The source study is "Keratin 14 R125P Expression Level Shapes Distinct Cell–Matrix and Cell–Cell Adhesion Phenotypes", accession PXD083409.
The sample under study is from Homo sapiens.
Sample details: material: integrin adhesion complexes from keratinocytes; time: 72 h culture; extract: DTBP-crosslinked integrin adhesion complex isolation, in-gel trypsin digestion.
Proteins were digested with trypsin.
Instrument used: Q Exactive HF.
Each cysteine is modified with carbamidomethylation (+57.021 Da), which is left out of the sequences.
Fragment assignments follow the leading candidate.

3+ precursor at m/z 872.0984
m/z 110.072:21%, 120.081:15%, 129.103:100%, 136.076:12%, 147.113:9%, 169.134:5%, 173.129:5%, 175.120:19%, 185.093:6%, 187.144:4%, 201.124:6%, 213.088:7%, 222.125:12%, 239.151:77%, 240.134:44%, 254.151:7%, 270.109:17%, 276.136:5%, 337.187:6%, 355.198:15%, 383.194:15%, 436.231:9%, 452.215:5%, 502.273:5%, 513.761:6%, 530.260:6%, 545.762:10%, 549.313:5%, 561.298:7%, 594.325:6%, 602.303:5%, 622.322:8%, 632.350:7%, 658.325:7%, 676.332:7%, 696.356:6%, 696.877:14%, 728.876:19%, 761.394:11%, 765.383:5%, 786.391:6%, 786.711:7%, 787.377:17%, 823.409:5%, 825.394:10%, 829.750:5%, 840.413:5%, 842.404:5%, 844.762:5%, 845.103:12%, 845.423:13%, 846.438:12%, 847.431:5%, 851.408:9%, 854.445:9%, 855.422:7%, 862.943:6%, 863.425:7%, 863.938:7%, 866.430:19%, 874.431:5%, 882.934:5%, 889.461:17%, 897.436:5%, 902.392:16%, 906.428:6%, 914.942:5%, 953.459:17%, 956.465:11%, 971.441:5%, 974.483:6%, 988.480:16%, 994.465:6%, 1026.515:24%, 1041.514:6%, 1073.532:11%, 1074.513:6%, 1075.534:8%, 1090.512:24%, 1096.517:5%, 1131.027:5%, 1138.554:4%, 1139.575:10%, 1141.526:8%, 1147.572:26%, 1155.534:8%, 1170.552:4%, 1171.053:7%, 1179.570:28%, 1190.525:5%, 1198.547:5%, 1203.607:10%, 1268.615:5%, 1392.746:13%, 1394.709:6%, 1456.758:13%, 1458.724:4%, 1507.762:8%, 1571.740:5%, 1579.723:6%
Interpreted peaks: imm. H at 110.072, imm. F at 120.081, y_1 at 175.120, internal PD-CO at 185.093, internal PD at 213.088, b_2-H2O at 239.151, b_2-NH3 at 240.134, internal GPV at 254.151, internal PDG at 270.109, internal FQ at 276.136, b_3-NH3 at 337.187, internal PDGI at 383.194, y_4 at 436.231, b_4-NH3 at 452.215, b_9-NH3++ at 513.761, internal PDGIF at 530.260, y_9++ at 545.762, y_5 at 549.313, y_10++ at 602.303, b_6-NH3 at 622.322, internal PDGIFQ at 658.325, y_6 at 696.356, y_13-CH4SO++ at 696.877, y_13++ at 728.876, y_7-CH4SO at 761.394, y_14++ at 786.391, y_21+++ at 786.711, y_7 at 825.394, y_15-NH3++ at 842.404, precursor-NH3+++ at 866.430, y_8-CH4SO at 889.461, b_8-NH3 at 897.436, y_16-NH3++ at 906.428, y_16++ at 914.942, y_8 at 953.459, y_17++ at 988.480, b_9-NH3 at 1026.515, y_19++ at 1073.532, y_9 at 1090.512, y_20++ at 1131.027, b_21-NH3++ at 1138.554, b_10-NH3 at 1141.526, y_21-CH4SO++ at 1147.572, y_21-H2O++ at 1170.552, y_21-NH3++ at 1171.053, y_21++ at 1179.570, b_11-NH3 at 1198.547, y_10 at 1203.607, y_13-CH4SO at 1392.746, y_13 at 1456.758, b_14-NH3 at 1507.762
Matches:
#1 QKPDGIFQEDGPVIHQEM[Oxidation]IGGFR (0.99)
Mods: oxidation on M18; Calculated mass: 2613.2646 Da; Mass error: +3.4 ppm; Share of listed intensity explained: 59%; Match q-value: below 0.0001; Protein: Complement C3 (C3, Q2UVX4); Residues: 1111-1133; Taxon: Bos taurus; Precursor neutral mass: 2613.273 Da; Stretches of unproven order: Q1-K2, G5-I6, Q8-E9, G11-V13, G20-F22